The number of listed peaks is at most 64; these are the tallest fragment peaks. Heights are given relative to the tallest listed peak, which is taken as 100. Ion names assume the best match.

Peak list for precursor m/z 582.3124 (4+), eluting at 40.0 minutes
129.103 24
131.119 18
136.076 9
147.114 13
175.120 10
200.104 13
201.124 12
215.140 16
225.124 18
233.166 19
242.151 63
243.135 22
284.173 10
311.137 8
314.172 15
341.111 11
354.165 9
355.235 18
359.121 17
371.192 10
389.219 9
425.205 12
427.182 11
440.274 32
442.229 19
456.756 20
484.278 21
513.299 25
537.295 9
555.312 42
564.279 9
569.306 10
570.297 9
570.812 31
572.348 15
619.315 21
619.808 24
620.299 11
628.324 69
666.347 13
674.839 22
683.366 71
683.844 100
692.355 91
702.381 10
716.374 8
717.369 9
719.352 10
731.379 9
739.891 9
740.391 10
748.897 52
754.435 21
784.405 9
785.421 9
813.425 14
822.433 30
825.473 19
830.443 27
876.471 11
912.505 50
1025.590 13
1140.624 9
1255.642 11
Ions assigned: y1-H2O at 129.103, y1 at 147.114, int AQ at 200.104, int IS at 201.124, int LE-CO at 215.140, b2-NH3 at 225.124, b2 at 242.151, int LE at 243.135, y2 at 284.173, int LEA at 314.172, b3 at 355.235, int QDD at 359.121, int QLE at 371.192, int QFL at 389.219, y3 at 440.274, int QLEA at 442.229, y8^2 at 456.756, b4 at 484.278, y9^2 at 513.299, y4-H2O at 537.295, b5 at 555.312, y10^2 at 570.812, y11-H2O^2 at 619.315, y11-NH3^2 at 619.808, y11^2 at 628.324, b6-NH3 at 666.347, y12-NH3^2 at 683.844, y12^2 at 692.355, y13-H2O^2 at 739.891, y13-NH3^2 at 740.391, y13^2 at 748.897, y6 at 754.435, y14^2 at 822.433, y7 at 825.473, b7 at 830.443, y8 at 912.505, y9 at 1025.590, y10 at 1140.624, y11 at 1255.642
Possible identities:
* LQLEAQFLQDDISAAKDRHK | 99%
PTMs: none
Chemical formula: C101H164N30O33
Monoisotopic mass: 2325.2077 Da
Bonds covered: 16 of 19
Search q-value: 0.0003
Protein match: Filensin (BFSP1, Q12934)
Order not fixed by the main ion series: L1-Q2, A15-D17

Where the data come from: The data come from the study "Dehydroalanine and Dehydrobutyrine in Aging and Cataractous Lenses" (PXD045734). Species: Homo sapiens. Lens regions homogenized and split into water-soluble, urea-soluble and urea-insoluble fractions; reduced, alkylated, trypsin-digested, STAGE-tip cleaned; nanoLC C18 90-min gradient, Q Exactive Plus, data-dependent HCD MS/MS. The sample: material: lens fiber cells; extract: urea-insoluble fraction; lens region: inner nucleus. Proteolytic enzyme: trypsin. Which fragmentation method? HCD.